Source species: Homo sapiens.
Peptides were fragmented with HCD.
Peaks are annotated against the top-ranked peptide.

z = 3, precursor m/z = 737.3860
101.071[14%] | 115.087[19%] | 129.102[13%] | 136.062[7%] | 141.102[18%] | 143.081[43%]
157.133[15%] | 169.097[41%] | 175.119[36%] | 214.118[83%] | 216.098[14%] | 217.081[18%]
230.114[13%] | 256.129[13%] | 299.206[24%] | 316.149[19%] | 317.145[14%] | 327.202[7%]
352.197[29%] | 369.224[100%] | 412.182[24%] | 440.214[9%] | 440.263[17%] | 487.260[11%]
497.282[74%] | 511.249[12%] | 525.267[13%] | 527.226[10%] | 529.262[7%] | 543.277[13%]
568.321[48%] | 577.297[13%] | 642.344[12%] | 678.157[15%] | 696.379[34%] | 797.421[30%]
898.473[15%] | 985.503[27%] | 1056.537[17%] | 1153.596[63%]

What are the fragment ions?
175.119	y(1)
369.224	y(3)
440.263	y(4)
497.282	y(5)
568.321	y(6)
696.379	y(7)
797.421	y(8)
898.473	y(9)
985.503	y(10)
1056.537	y(11)
1153.596	y(12)
577.297	y(12)++
143.081	b(2)
214.118	b(3)
327.202	b(4)
543.277	b(6)
642.344	b(7)
352.197	y(3)-NH3
525.267	b(6)-H2O
115.087	a(2)
299.206	a(4)
141.102	int PA-CO
169.097	int PA
216.098	int SQ
217.081	int SE
230.114	int QT
256.129	int PAS
316.149	int SEV
317.145	int SQT
101.071	Imm-Q

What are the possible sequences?
AAAISEVVSQTPASTTQAGAPPR
P(correct): 0.99

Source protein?
Calpastatin (CAST, P20810), residues 536 to 558.

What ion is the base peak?
m/z 369.224 is y(3): the last 3 residues (PPR), charge 1+.

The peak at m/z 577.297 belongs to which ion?
Peak m/z 577.297 -> y(12)++: the last 12 residues (PASTTQAGAPPR), charge 2+.